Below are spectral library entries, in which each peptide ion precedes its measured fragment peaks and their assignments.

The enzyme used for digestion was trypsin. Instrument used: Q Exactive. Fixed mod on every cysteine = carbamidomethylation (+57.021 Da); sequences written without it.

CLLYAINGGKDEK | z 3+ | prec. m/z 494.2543
102.0549 : 50 imm(E)
110.0715 : 204
120.0810 : 266
129.1025 : 519 y1-H2O
130.0866 : 144 y1-NH3
133.0430 : 177 a1
136.0759 : 457 imm(Y)
143.1179 : 68
147.1129 : 270 y1
155.1179 : 101
157.0974 : 51
157.1339 : 121
161.0380 : 87
173.1288 : 173
175.1192 : 60
183.1134 : 66
199.1807 : 63 LL-CO internal
199.9866 : 48
201.1057 : 71
201.1235 : 166
207.1128 : 97 YA-CO internal
226.1186 : 62
227.1759 : 51 LL internal
229.1018 : 105
235.1077 : 115 YA internal
240.1344 : 45
244.1655 : 55
246.1273 : 999 a2
249.1601 : 267
258.1450 : 226 y2-H2O
261.1556 : 157
262.1187 : 119
274.1220 : 265 b2
276.1555 : 136 y2
285.1348 : 81
294.1814 : 483
338.1820 : 100
340.1616 : 55
342.1880 : 130
347.2078 : 137
348.1918 : 171 LYA internal
358.1724 : 60 GGKD internal
387.2063 : 193 b3
391.1822 : 82 y3
397.2443 : 43
455.1887 : 51
472.2156 : 84
485.2505 : 46
516.3132 : 113
538.3114 : 60
550.2686 : 44 b4
553.3019 : 225
576.2968 : 67 y5
604.3265 : 73
633.3199 : 355 y6
656.4352 : 99
716.4308 : 169
730.3358 : 168 y7-NH3
747.3632 : 580 y7
831.4567 : 176
860.4439 : 212 y8
888.4797 : 416
931.4863 : 326 y9
1094.5452 : 59 y10
Match probability: 0.99

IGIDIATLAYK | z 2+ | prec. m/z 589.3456
84.0445 : 17
84.0813 : 62 imm(K-NH3)
86.0971 : 999 imm(L/I)
86.1431 : 14
101.0716 : 12
102.0555 : 14
110.0715 : 16
120.0813 : 42
129.1023 : 120 y1-H2O
130.0864 : 36 y1-NH3
136.0757 : 49 imm(Y)
143.1182 : 71 a2
147.1127 : 61 y1
157.0978 : 16
157.1341 : 15 IA-CO internal
159.0918 : 33
171.1130 : 105 b2
173.0926 : 14 AT internal
175.1192 : 17
183.1135 : 17
183.1497 : 11
185.1289 : 15 IA internal
187.1446 : 12 TL-CO internal
197.1292 : 18 TL-H2O internal
199.1810 : 63
201.1237 : 55 ID-CO internal
215.1389 : 22 TL internal
227.1752 : 26
229.1185 : 57 ID internal
239.1761 : 18
240.1346 : 16
259.1237 : 15
268.1664 : 37 IAT-H2O internal
286.1400 : 49 GID internal
286.1763 : 45 IAT internal
300.1562 : 20 DIA internal
310.1763 : 74 y2
333.1927 : 19
357.1780 : 16
357.2126 : 41 ATLA internal
362.2045 : 14
371.2304 : 21 a4
381.2133 : 98 y3
383.1931 : 35
399.2243 : 74 b4
401.2042 : 28 DIAT internal
458.2994 : 23
470.2619 : 15
494.2981 : 64 y4
496.2789 : 43
514.2881 : 17
553.3002 : 16
567.3170 : 27
571.3102 : 20
583.3273 : 20
585.3225 : 36
595.3448 : 104 y5
666.3823 : 234 y6
668.4377 : 18
725.4069 : 20
779.4646 : 147 y7
894.4916 : 297 y8
1007.5778 : 64 y9
1064.6001 : 211 y10
Match probability: 0.99

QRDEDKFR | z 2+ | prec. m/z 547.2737
84.0813 : 30 imm(K-NH3)
110.0719 : 14
112.0874 : 11 imm(R-NH3)
120.0810 : 26 imm(F)
129.1025 : 51
166.0615 : 38
175.1192 : 130 y1
199.0709 : 84
234.1244 : 12
251.1506 : 41
266.1626 : 13
268.1405 : 24 b2-NH3
285.1665 : 10 b2
322.1213 : 11
322.1876 : 27 y2
344.8376 : 10
366.1356 : 13
391.3723 : 10
394.7697 : 16
394.8183 : 34
394.8535 : 50
396.7969 : 18
400.1950 : 26 b3
450.2828 : 265 y3
459.2084 : 13
498.0752 : 13
508.7462 : 25
530.2510 : 44
543.6119 : 11
553.9042 : 12
565.3134 : 14 y4
572.2776 : 13
605.1935 : 15
612.2498 : 18
626.2531 : 44 b5-H2O
627.2361 : 39 b5-NH3
627.8203 : 13
644.2640 : 202 b5
694.3522 : 47 y5
714.3746 : 39
772.3567 : 35 b6
774.3542 : 18
791.3762 : 21 y6-H2O
792.3564 : 18 y6-NH3
809.3839 : 38 y6
810.3734 : 17
825.4825 : 19
829.4620 : 17
842.4638 : 16
844.4474 : 16
850.5861 : 17
861.4917 : 14
910.7785 : 17
919.4252 : 25 b7
949.9914 : 18
959.2184 : 17
976.4513 : 18
1010.8773 : 19
1029.5366 : 20
1058.4911 : 139
1075.5162 : 461
1093.5391 : 999 prec
1105.8086 : 23
1130.4685 : 22
Match probability: 0.99